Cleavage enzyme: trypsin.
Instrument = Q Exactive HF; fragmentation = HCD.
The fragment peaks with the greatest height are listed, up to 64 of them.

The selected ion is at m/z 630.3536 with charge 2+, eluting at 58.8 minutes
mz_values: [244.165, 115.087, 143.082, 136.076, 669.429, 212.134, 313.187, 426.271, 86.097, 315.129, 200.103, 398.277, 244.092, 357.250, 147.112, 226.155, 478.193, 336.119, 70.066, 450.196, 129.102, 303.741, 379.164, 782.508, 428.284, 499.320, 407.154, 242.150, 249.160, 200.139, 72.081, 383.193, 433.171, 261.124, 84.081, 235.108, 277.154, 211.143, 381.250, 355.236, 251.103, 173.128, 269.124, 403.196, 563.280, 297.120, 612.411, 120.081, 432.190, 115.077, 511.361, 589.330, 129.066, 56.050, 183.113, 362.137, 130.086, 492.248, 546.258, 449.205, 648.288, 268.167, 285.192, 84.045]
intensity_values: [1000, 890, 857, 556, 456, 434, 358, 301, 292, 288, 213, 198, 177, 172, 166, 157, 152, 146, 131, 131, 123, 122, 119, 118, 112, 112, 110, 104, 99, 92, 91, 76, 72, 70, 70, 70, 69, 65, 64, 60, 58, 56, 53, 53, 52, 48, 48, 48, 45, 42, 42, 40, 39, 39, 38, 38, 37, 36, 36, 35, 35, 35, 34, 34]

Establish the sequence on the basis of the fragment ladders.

The neutral mass calculated from the precursor m/z 630.3536 and charge 2+ is 1258.693 Da.

y series read C-terminus first; origin at water plus a proton (19.018):
y1 147.112: +128.094 = K
y2 244.165: +97.053 = P
y3 357.250: +113.085 = L/I
y4 428.284: +71.034 = A
y5 499.320: +71.036 = A
y6 612.411: +113.091 = L/I
y7 669.429: +57.018 = G
y8 782.508: +113.079 = L/I
Subtracting the last y ion from MH+: 477.19 = unidentified residues

From the N-terminus, the b series, with one proton (1.007) as its origin:
b2 143.082: +142.075 = perhaps A + A
b3 200.103: +57.021 = G
b4 315.129: +115.026 = D
b5 478.193: +163.064 = Y
b7 648.288: +170.095 = a gap that fits A + V, or G + L/I (order open)

Partial sequence: <gap 142.075>GDYLGLAALPK. Leu and Ile weigh the same, so both are written L.

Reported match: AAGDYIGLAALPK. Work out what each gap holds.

The gap of 142.075 is AA, calculated 142.074.
Its calculated mass is 1258.692 Da, and the precursor gives 1258.693.

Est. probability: 0.99
Labelled peaks:
immonium P: 70.066
immonium K-NH3: 84.081
immonium L/I: 86.097
a2: 115.087
internal AG: 129.066
y1-H2O: 129.102
y1-NH3: 130.086
immonium Y: 136.076
b2: 143.082
y1: 147.112
b3: 200.103
internal LP: 211.143
y2-H2O: 226.155
internal GLA: 242.150
internal AGD: 244.092
y2: 244.165
internal YI-CO: 249.160
internal YI: 277.154
b4-H2O: 297.120
internal GLAA: 313.187
b4: 315.129
internal GDY: 336.119
internal IGLA: 355.236
y3: 357.250
internal AGDY: 407.154
y4: 428.284
internal GDYI: 449.205
a5: 450.196
b5: 478.193
y5: 499.320
y6: 612.411
b7: 648.288
y7: 669.429
y8: 782.508